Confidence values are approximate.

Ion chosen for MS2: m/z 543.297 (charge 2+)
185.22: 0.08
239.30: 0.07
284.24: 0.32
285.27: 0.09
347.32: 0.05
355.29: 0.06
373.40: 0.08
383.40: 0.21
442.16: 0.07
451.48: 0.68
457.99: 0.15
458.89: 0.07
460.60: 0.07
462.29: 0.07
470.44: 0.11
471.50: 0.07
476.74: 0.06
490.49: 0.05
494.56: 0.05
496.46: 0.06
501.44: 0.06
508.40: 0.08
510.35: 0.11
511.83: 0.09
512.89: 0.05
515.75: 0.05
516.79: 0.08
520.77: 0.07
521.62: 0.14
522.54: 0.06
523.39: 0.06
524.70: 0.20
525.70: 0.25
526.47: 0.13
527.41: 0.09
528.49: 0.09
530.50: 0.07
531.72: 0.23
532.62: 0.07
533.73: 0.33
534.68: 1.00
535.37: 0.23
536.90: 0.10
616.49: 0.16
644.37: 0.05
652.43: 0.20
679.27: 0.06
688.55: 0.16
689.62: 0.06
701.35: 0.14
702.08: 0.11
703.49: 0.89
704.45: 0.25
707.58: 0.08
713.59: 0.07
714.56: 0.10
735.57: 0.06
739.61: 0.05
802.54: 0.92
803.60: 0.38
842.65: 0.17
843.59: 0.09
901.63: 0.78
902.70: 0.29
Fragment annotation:
373.40,y3
501.44,y4
616.49,y5
703.49,y6
802.54,y7
901.63,y8
451.48,y8(2+)
185.22,b2
284.24,b3
383.40,b4
470.44,b5
713.59,b7
842.65,b8
534.68,precursor-18(2+)
704.45,y6 iso1
803.60,y7 iso1
843.59,b8 iso1
902.70,y8 iso1
Peptide: AIVVSDQEPK
Confidence: 99%
PTMs: none | Elemental formula: C47H80N12O17 | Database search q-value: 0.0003 | Observed mass: 1084.579 Da

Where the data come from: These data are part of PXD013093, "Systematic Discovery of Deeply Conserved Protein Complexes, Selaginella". The sample was taken from Selaginella moellendorffii. Conditions of this sample: run type: fraction series; material: green tissue; extract: native protein extract, size exclusion chromatography; fraction: SEC fraction 05. The proteins were cleaved with trypsin. Tandem mass spectra were obtained on Orbitrap Fusion Lumos. Expect fragment mass errors of up to 0.5 m/z.